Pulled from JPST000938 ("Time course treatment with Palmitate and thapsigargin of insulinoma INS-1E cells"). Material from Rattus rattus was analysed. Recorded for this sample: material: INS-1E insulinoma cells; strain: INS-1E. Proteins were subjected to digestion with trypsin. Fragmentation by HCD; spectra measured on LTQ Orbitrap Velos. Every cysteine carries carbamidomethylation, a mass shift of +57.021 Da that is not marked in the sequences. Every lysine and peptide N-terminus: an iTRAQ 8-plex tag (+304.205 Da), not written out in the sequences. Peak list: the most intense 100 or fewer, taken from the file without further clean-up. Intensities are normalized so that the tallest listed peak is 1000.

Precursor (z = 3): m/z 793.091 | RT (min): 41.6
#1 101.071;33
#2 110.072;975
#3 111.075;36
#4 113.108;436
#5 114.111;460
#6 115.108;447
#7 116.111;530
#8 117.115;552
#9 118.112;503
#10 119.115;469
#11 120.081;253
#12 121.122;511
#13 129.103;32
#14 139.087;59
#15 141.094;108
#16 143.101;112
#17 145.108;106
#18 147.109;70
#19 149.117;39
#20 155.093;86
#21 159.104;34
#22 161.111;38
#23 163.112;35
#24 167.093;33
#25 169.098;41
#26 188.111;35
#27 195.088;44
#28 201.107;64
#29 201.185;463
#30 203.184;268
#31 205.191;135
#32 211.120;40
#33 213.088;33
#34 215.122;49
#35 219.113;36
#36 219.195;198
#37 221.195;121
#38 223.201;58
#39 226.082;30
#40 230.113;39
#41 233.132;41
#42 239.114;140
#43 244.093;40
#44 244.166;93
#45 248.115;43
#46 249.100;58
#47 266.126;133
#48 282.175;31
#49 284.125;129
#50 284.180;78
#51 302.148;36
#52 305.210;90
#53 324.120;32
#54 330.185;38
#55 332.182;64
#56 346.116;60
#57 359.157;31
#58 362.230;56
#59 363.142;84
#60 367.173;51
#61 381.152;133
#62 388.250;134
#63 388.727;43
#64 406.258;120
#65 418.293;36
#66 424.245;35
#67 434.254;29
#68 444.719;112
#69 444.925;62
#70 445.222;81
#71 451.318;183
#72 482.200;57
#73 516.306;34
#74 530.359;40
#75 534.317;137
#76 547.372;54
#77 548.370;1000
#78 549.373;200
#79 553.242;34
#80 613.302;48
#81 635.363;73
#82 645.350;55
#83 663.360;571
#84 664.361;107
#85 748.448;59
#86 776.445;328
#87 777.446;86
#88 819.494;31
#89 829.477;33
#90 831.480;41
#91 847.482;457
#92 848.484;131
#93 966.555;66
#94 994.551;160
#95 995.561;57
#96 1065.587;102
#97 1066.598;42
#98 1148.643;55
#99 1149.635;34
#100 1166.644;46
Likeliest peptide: TQELAFATHQDPADPK
Assignment confidence: 0.99
Mods: only the fixed ones; Chemical formula: C91[13C]14H165N27[15N]2O33; Share of listed intensity explained: 71%; Bond coverage: 11 of 15; From protein: Dedicator of cytokinesis 7 (Dock7, A0A8I6ACL2); Neutral mass: 2376.251 Da
Fragment annotation:
548.370 → y2
110.072 → Imm-H
663.360 → b3
117.115 → reporter
116.111 → reporter
121.122 → reporter
118.112 → reporter
119.115 → reporter
114.111 → reporter
847.482 → b5
115.108 → reporter
113.108 → reporter
776.445 → b4
549.373 → y2 13C
451.318 → y1
994.551 → b6
239.114 → internal-TH
534.317 → b2
381.152 → internal-HQD
266.126 → internal-HQ
848.484 → b5 13C
284.125 → internal-DPA
406.258 → b1
664.361 → b3 13C
1065.587 → b7
305.210 → whole tag
777.446 → b4 13C
635.363 → a3
966.555 → a6
748.448 → a4
995.561 → b6 13C
482.200 → internal-THQD
645.350 → b3-H2O
367.173 → internal-THQ
1166.644 → b8
1066.598 → b7 13C
169.098 → internal-PA
831.480 → y5
211.120 → internal-TH-CO
244.093 → internal-QD
530.359 → y2-H2O
219.113 → internal-AF
111.075 → Imm-H 13C
516.306 → b2-H2O
213.088 → internal-DP
829.477 → b5-H2O
101.071 → Imm-Q
819.494 → a5